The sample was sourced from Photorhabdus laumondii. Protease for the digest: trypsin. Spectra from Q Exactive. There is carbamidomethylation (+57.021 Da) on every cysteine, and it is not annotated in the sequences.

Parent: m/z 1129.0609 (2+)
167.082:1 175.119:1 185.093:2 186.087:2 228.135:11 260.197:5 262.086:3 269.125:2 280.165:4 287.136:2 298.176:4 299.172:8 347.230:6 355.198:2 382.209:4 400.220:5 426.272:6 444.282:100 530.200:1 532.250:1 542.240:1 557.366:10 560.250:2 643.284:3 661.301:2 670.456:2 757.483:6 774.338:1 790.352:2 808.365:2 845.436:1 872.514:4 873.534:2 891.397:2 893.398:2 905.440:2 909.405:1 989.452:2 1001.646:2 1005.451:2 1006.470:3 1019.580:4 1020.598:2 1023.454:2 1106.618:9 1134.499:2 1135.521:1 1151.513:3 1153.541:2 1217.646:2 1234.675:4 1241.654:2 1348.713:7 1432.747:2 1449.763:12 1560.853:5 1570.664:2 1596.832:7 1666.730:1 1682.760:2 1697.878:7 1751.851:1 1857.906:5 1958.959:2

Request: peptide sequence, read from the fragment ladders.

From precursor m/z 1129.0609 and charge 2+, the neutral mass comes to 2256.107 Da.

In the y series, reading runs from the C-terminus and begins at water plus a proton (19.018):
y2 260.197: +241.179 = a gap that could be K + L/I
y3 347.230: +87.033 = S
y4 444.282: +97.052 = P
y5 557.366: +113.084 = L/I
y6 670.456: +113.090 = L/I
y7 757.483: +87.027 = S
y8 872.514: +115.031 = D
y9 1019.580: +147.066 = F
y10 1106.618: +87.038 = S
y11 1234.675: +128.057 = Q
y12 1348.713: +114.038 = N
y13 1449.763: +101.050 = T
y14 1596.832: +147.069 = F
y15 1697.878: +101.046 = T
y16 1857.906: +160.028 = C(+57.02)
y17 1958.959: +101.053 = T
Intact peptide (MH+) less the final y ion: 298.16 = a gap, left open

We read the b series from the N-terminus, starting from a proton (1.007):
b2 228.135: +227.128 = a gap that could be A + R, or L/I + N, or Q + V
b3 299.172: +71.037 = A
b4 400.220: +101.048 = T
b5 560.250: +160.030 = C(+57.02)
b6 661.301: +101.051 = T
b7 808.365: +147.064 = F
b9 1023.454: +215.089 = a gap that could be N + T, or Q + S
b10 1151.513: +128.059 = Q

So far the sequence reads (227.128 Da)ATCTFTNQSFDSLLPS(241.179 Da), with masses in place of the unread parts. L = Leu or Ile.

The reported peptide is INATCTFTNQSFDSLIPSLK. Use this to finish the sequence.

227.128: IN, 227.127 by calculation
241.179: LK, 241.179 by calculation
The peptide's calculated mass is 2256.110 Da.

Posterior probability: 99%
Annotated peaks: int(PS-18) (167.08), int(PS) (185.09), int(NA) (186.09), b2 (228.14), y2 (260.20), int(TC) (262.09), int(NAT-18) (269.13), int(IPS-18) (280.17), int(NAT) (287.14), int(IPS) (298.18), b3 (299.17), y3 (347.23), b4-18 (382.21), b4 (400.22), y4-18 (426.27), y4 (444.28), a5 (532.25), b5-18 (542.24), y5 (557.37), b5 (560.25), b6-18 (643.28), b6 (661.30), y6 (670.46), y7 (757.48), b7-18 (790.35), b7 (808.37), y8 (872.51), b8-18 (891.40), b9-18 (1005.45), y9 (1019.58), y9+i (1020.60), b9 (1023.45), y10 (1106.62), b10-17 (1134.50), b10-17+i (1135.52), b10 (1151.51), y11-17 (1217.65), y11 (1234.68), y12 (1348.71), y13-17 (1432.75), y13 (1449.76), b14-17 (1570.66), y14 (1596.83), b15-18 (1682.76), y15 (1697.88), y16 (1857.91), y17 (1958.96)